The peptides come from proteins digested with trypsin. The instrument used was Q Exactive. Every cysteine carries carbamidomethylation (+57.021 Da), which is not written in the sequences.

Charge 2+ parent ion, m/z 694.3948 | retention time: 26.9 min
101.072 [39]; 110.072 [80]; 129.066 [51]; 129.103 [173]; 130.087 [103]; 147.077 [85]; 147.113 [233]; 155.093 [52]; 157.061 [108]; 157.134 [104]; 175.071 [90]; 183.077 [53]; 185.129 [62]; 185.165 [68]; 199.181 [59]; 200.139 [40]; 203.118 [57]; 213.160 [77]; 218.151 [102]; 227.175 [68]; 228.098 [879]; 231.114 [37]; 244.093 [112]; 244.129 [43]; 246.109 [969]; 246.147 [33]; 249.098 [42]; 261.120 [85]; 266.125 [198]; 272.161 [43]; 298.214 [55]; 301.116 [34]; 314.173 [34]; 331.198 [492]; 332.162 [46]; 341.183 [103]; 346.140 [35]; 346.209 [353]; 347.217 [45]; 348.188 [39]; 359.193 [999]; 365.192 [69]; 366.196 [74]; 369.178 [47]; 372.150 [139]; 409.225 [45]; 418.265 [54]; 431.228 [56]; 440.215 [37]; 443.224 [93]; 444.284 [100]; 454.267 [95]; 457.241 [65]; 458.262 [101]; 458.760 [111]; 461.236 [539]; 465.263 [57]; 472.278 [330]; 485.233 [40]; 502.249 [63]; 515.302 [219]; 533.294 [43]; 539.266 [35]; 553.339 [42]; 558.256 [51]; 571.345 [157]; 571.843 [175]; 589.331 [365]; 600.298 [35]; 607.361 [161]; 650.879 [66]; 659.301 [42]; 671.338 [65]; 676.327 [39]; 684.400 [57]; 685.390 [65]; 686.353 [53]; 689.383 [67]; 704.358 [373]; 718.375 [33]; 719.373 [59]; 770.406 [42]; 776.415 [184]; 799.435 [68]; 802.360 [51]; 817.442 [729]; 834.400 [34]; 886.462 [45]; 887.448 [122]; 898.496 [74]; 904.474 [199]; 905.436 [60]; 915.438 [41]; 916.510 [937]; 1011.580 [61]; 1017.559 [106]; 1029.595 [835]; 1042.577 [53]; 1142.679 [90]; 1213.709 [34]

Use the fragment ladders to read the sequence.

Charge 2+ and m/z 694.3948 put the neutral mass of the precursor at 1386.775 Da.

y fragments, read from the C-terminus, starting with one water and one proton (19.018):
y1 147.113: +128.095 = K
y2 218.151: +71.038 = A
y? 346.209: +128.058 = maybe Q, or A + G; order not shown
y? 461.236: +115.027 = tentatively D
y? 589.331: +128.095 = K
y? 704.358: +115.027 = D
y? 817.442: +113.084 = L/I
y? 916.510: +99.068 = V
y? 1029.595: +113.085 = L/I
y? 1142.679: +113.084 = L/I
y? 1213.709: +71.030 = A
Spacing between the final y ion and MH+: 174.07 = tentatively S + S

b ions in order from the N-terminus, measured from a proton (1.007):
b2 175.071: +174.064 = tentatively S + S
b3 246.109: +71.038 = A
b4 359.193: +113.084 = L/I
b5 472.278: +113.085 = L/I
b6 571.345: +99.067 = V
b? 1042.577: +471.232 = unidentified residues

Putting the steps together: <174.064>ALLVLDK<115.027><128.058>AK. This is not a full sequence. L stands for leucine or isoleucine, which have the same mass.

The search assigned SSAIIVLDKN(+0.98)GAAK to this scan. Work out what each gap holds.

SS weighs 174.064, for the gap of 174.064.
N(+0.98) weighs 115.027, for the gap of 115.027.
GA weighs 128.059, for the gap of 128.058.
The whole peptide comes to 1386.772 Da, against 1386.775 measured.

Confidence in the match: very strong
Fragment ions:
147.113	y1
218.151	y2
346.209	y4
461.236	y5
589.331	y6
704.358	y7
817.442	y8
409.225	y8^2
916.510	y9
458.760	y9^2
1029.595	y10
515.302	y10^2
1142.679	y11
571.843	y11^2
1213.709	y12
607.361	y12^2
650.879	y13^2
175.071	b2
246.109	b3
359.193	b4
472.278	b5
571.345	b6
1042.577	b10
129.103	y1-H2O
130.087	y1-NH3
200.139	y2-H2O
272.161	y3-NH3
686.353	y7-H2O
898.496	y9-H2O
1011.580	y10-H2O
157.061	b2-H2O
228.098	b3-H2O
341.183	b4-H2O
454.267	b5-H2O
553.339	b6-H2O
147.077	a2
331.198	a4
444.284	a5
685.390	parent-H2O^2
101.072	GA-CO internal
129.066	GA internal
157.134	AI-CO internal
185.129	AI internal
185.165	IV-CO internal
199.181	II-CO internal
213.160	IV internal
227.175	II internal
244.093	N(+0.98)GA internal
244.129	DK internal
298.214	AII internal
347.217	y4+i